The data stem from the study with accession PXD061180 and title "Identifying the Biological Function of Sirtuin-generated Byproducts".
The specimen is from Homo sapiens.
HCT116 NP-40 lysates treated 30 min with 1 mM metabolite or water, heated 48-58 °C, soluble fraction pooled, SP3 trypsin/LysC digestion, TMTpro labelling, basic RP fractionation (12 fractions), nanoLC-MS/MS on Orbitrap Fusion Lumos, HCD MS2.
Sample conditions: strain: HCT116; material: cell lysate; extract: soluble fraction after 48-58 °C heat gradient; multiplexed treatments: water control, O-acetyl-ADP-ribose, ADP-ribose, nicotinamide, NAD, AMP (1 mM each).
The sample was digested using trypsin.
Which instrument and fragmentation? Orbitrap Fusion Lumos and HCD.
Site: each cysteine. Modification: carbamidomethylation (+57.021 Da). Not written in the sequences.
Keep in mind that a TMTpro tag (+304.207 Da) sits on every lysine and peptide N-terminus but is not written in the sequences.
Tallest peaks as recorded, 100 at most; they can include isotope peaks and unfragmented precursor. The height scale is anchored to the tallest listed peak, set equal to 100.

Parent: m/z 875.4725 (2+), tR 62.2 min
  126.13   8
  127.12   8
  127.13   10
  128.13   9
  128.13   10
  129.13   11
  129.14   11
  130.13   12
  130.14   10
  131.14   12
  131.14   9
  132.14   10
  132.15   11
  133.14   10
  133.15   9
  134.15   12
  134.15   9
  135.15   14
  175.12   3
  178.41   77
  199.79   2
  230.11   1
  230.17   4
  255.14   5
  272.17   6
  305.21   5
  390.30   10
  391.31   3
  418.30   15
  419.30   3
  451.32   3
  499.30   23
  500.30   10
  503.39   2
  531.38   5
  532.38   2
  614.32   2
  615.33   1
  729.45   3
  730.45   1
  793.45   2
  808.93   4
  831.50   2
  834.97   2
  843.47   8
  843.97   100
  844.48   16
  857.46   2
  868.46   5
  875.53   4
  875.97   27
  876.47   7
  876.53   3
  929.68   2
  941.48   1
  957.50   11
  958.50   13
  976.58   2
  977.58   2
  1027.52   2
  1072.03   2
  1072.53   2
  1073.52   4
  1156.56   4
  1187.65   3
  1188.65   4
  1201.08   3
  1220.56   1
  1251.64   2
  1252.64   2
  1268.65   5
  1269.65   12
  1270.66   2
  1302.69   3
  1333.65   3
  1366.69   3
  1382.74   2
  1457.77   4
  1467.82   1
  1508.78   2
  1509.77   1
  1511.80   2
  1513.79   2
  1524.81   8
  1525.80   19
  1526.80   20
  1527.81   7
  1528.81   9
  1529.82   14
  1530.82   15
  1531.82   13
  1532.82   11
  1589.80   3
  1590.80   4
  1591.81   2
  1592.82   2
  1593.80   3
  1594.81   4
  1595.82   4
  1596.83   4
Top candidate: ILM[+15.9949]DTLEDNIPR (prob. 99%)
Share of listed intensity explained: 41%
Bonds covered: 7 of 11
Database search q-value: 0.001
From protein: Host cell factor 1 (HCFC1, P51610)
Protein positions: 309-320
Taxon: Homo sapiens
Observed mass: 1748.930 Da
Cleavage: one end was not made by the enzyme
Order taken from the database: M3-D4, T5-E7, N9-I10
Fragment ions: 126.13 -> reporter ion; 127.12 -> reporter ion; 127.13 -> reporter ion; 128.13 -> reporter ion; 128.13 -> reporter ion; 129.13 -> reporter ion; 129.14 -> reporter ion; 130.13 -> reporter ion; 130.14 -> reporter ion; 131.14 -> reporter ion; 131.14 -> reporter ion; 132.14 -> reporter ion; 132.15 -> reporter ion; 133.14 -> reporter ion; 133.15 -> reporter ion; 134.15 -> reporter ion; 134.15 -> reporter ion; 135.15 -> reporter ion; 175.12 -> y1; 255.14 -> y2-NH3; 272.17 -> y2; 305.21 -> intact tag; 390.30 -> a1; 391.31 -> a1 isotope; 418.30 -> b1; 419.30 -> b1 isotope; 499.30 -> y4; 500.30 -> y4 isotope; 503.39 -> a2; 531.38 -> b2; 532.38 -> b2 isotope; 614.32 -> y5; 615.33 -> y5 isotope; 729.45 -> b4-CH4SO; 730.45 -> b4-CH4SO isotope; 793.45 -> b4; 843.47 -> p-CH4SO^2+; 957.50 -> y8; 958.50 -> y8 isotope; 1187.65 -> b8-CH4SO; 1251.64 -> b8; 1252.64 -> b8 isotope; 1268.65 -> y11-CH4SO